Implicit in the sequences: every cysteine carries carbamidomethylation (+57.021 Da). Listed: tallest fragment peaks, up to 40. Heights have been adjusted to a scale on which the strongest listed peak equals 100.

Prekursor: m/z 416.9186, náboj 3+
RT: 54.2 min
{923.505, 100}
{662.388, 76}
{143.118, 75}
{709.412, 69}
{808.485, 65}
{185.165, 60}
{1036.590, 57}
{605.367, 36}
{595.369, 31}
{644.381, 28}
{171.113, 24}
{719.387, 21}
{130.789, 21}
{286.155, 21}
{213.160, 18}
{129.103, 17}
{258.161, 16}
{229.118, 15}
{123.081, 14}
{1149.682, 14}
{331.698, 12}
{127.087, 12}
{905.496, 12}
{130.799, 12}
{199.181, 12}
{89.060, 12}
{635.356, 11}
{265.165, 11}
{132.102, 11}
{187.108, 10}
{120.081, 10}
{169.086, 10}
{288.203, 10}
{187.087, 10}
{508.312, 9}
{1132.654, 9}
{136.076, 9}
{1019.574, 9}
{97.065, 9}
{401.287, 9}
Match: VLLDVNGHIRL
How sure: very strong
Also possible: none
Molecular formula: C56H97N17O15
Calculated monoisotopic mass: 1247.7350 Da
Explained intensity: 49%
Bond coverage: 9 of 10
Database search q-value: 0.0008
Measured neutral mass: 1247.734 Da
Fragment ions: 132.102 [y1], 185.165 [a2], 213.160 [b2], 229.118 [internal LD], 288.203 [y2], 401.287 [y3], 595.369 [y5], 709.412 [y6], 808.485 [y7], 905.496 [y8-H2O], 923.505 [y8], 1019.574 [y9-NH3], 1036.590 [y9], 1132.654 [y10-NH3], 1149.682 [y10]

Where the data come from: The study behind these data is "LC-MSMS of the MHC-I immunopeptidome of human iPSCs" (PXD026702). Taxonomy: Homo sapiens. Cell pellets lysed in detergent buffer, MHC-I complexes immunoprecipitated with W6/32 beads, acid-eluted, peptides desalted on C18 stage tips; nanoLC C18 (56 or 106 min gradient) on Q Exactive HF, positive mode, top-20 DDA. Experimental condition: strain: hiPSC22; material: cells; treatment: interferon gamma; dose: 40 ng/mL; time: 72 hours; extract: MHC class I immunoprecipitation (W6/32). There was no protease digestion in this experiment. Measurements were performed with Q Exactive HF as the instrument.